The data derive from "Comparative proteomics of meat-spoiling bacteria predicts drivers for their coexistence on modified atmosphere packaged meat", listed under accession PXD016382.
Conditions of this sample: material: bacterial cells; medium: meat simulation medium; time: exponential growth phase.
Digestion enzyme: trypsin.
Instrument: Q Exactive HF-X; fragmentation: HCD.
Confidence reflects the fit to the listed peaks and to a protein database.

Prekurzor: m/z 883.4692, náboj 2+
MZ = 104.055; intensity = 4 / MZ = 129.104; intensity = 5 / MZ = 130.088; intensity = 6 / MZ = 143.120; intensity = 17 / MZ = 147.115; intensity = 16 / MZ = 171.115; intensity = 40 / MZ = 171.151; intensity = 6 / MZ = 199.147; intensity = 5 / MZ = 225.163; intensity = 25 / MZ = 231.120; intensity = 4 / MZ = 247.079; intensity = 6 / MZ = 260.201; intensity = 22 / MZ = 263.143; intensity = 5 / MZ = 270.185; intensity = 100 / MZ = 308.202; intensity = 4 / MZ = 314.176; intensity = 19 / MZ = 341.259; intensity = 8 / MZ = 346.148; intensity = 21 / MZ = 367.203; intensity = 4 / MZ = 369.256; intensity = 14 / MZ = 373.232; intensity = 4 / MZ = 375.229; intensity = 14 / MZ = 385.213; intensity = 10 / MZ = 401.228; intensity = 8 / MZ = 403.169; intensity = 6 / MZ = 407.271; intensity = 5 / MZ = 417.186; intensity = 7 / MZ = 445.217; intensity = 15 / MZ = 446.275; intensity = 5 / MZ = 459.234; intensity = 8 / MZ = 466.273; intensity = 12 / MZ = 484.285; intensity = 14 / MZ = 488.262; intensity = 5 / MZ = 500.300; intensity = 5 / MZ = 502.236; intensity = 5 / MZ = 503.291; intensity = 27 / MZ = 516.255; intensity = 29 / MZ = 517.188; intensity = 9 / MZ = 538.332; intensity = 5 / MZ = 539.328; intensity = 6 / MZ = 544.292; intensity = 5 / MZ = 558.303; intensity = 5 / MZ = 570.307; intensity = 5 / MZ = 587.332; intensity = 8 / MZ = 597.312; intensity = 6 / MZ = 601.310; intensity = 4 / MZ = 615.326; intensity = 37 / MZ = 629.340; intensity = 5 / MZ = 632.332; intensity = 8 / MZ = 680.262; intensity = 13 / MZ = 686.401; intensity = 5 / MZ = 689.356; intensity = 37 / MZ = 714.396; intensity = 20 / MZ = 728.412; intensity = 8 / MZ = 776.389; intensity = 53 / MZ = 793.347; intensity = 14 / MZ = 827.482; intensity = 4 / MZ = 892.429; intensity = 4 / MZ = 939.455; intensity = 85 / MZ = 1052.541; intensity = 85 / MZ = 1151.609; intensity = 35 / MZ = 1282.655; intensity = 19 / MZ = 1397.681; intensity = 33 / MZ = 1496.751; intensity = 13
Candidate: GLVVDMVIYSGEGADIK [confident, 99%]
PTMs: none | Formula: C78H128N18O26S | Precursor error: +15.3 ppm | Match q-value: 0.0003 | Organism: Brochothrix thermosphacta | Precursor neutral mass: 1764.924 Da | Residues whose order the peaks leave open: G1-L2, G13-A14
Annotated peaks:
y1	147.115
y2	260.201
y3	375.229
y5	503.291
y6	632.332
y7	689.356
y8	776.389
y9	939.455
y10	1052.541
y11	1151.609
y12	1282.655
y13	1397.681
y14	1496.751
b2	171.115
b3	270.185
b4	369.256
b5	484.285
b6	615.326
b7	714.396
b8	827.482
y1-H2O	129.104
y1-NH3	130.088
b5-H2O	466.273
b6-H2O	597.312
a2	143.120
a4	341.259
a6	587.332
a7	686.401
int. VV-CO	171.151
int. VV	199.147
int. MV	231.120
int. DM	247.079
int. VVD	314.176
int. VDM	346.148
int. VVDM	445.217
int. DMVI	459.234
imm(M)	104.055